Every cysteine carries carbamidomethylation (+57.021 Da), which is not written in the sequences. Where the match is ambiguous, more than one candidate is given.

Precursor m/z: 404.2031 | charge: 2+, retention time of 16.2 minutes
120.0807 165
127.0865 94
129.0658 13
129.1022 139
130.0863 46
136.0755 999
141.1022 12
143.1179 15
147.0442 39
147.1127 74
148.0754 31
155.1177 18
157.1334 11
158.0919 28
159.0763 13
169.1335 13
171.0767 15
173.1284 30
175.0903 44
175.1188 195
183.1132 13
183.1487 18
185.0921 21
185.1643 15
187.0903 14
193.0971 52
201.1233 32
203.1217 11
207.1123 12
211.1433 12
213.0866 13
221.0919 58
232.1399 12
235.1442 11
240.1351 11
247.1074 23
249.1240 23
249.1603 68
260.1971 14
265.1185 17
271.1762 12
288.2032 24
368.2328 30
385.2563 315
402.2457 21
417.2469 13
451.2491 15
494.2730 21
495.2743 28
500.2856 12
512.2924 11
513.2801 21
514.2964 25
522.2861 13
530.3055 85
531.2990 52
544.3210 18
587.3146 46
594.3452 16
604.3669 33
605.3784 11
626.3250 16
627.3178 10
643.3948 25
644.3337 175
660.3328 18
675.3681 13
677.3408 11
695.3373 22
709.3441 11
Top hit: YGSDPLR
Assignment confidence: 99%
PTMs: none; Molecular formula: C35H54N10O12; Theoretical neutral mass: 806.3923 Da; Precursor error: -0.8 ppm; Intensity explained: 57%; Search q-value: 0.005; Observed mass: 806.392 Da
Assigned peaks: 136.0755 [Y immonium], 158.0919 [y(1)-NH3], 175.1188 [y(1)], 183.1487 [PL-CO internal], 185.0921 [DP-CO internal], 193.0971 [a(2)], 211.1433 [PL internal], 213.0866 [DP internal], 221.0919 [b(2)], 271.1762 [y(2)-NH3], 288.2032 [y(2)], 368.2328 [y(3)-NH3], 385.2563 [y(3)], 500.2856 [y(4)], 587.3146 [y(5)], 626.3250 [y(6)-H2O], 644.3337 [y(6)]

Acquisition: The digest was prepared with trypsin. For these measurements the instrument was Q Exactive HF and fragmentation was done by HCD.